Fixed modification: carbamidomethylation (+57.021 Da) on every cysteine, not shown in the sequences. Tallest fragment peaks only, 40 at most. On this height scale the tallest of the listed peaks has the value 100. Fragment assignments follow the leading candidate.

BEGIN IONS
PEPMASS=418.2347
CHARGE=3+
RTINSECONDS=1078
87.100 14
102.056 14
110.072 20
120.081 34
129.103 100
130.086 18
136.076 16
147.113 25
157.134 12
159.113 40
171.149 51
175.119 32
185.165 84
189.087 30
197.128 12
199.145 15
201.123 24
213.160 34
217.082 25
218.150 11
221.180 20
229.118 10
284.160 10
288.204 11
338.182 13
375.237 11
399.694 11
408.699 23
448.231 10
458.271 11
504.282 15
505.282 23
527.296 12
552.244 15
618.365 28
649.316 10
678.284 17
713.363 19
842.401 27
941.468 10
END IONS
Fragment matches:
102.056	imm(E)
110.072	imm(H)
129.103	y(1)-H2O
130.086	y(1)-NH3
147.113	y(1)
185.165	a(2)
213.160	b(2)
527.296	y(5)
713.363	y(7)
842.401	y(8)
941.468	y(9)
Leading candidate: VLVVEADHVGSK [0.99]
Chemical formula: C55H93N15O18
Calculated monoisotopic mass: 1251.6823 Da
Explained intensity: 40%
Bond coverage: 6 of 11
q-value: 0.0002
Protein match: 60S acidic ribosomal protein P0 (BN1205_071330, A0A0F7VC17)
Protein positions: 28-39
Protein's organism: Toxoplasma gondii
Residues whose order the peaks leave open: V1-L2, A6-D7, H8-S11

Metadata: The sample comes from Toxoplasma gondii RH. Experimental condition: strain: RH TIR1; material: tachyzoites grown in human foreskin fibroblasts; genotype: VMP1 auxin-inducible degron, HA-tagged; treatment: no auxin (IAA); time: 48 h post-infection; extract: anti-HA immunoprecipitate. The peptides come from proteins digested with trypsin. For these measurements the instrument was Q Exactive HF and fragmentation was done by HCD.